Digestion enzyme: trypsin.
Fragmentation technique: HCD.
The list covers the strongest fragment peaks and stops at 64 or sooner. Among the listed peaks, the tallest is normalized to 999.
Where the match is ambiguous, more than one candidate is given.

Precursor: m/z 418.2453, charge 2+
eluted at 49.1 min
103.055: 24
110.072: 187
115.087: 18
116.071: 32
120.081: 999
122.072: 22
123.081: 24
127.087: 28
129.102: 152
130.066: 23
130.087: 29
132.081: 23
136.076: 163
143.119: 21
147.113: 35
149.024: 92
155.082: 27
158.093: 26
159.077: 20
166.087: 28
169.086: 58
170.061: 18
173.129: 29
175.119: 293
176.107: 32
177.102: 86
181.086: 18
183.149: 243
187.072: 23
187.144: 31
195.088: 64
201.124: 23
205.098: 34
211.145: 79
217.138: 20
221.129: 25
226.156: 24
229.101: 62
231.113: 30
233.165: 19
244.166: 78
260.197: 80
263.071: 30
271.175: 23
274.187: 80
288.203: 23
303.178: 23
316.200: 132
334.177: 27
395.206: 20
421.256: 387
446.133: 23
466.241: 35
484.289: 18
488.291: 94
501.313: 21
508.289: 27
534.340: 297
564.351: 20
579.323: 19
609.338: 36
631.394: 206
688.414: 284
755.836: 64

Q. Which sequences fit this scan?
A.
#1 FGPLFVR, near certain

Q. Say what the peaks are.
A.
120.081: F immonium
127.087: internal GP-CO
155.082: internal GP
158.093: y1-NH3
175.119: y1
177.102: a2
183.149: internal PL-CO
205.098: b2
211.145: internal PL
274.187: y2
316.200: y5²⁺
421.256: y3
534.340: y4
631.394: y5
688.414: y6

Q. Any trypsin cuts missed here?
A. The peptide contains none.